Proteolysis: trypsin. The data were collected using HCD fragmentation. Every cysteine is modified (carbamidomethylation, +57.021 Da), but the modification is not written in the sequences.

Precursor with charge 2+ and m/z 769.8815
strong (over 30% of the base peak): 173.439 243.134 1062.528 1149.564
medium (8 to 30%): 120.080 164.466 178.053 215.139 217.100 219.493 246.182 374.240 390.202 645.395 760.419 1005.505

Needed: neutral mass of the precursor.
Multiplying (m/z − 1.00728) by 2 gives a neutral mass of 1537.748 Da.

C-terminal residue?
Lysine, written K.

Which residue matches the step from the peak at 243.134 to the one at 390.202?
Observed difference: 147.068. Matching residue: phenylalanine (F). Residue mass: 147.068.

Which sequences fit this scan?
- LEFSGGGMDATVQVK (99%)

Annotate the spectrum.
m/z 120.08: imm. F
m/z 215.14: a2
m/z 243.13: b2
m/z 246.18: y2
m/z 374.24: y3
m/z 390.20: b3
m/z 645.40: y6
m/z 760.42: y7
m/z 1005.51: y10
m/z 1062.53: y11
m/z 1149.56: y12